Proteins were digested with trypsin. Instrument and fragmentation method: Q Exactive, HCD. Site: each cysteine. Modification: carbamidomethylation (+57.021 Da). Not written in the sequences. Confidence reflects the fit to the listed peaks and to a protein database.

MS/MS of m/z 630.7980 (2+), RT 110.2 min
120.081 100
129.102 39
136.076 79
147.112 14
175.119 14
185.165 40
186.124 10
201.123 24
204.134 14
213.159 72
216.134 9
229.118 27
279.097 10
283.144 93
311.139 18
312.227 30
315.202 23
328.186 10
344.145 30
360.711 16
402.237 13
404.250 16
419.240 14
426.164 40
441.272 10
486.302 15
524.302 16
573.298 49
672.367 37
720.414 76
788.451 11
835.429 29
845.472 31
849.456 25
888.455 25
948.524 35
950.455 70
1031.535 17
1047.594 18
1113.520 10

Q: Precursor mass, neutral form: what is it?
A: First m/z − 1.00728, then × 2: 1259.581 Da.

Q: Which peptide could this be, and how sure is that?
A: {"FYDYVGNSPAK": "99%"}

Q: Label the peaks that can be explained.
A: immonium F 120.081; a2+ 283.144; immonium Y 136.076; y9+ 950.455; y6+ 573.298; b3+ 426.164; y1-H2O+ 129.102; y7+ 672.367; y8+ 835.429; y2-NH3+ 201.123; y3+ 315.202; b2+ 311.139; y1+ 147.112; y4+ 402.237; y10+ 1113.520; int. YD 279.097

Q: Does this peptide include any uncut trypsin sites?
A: None.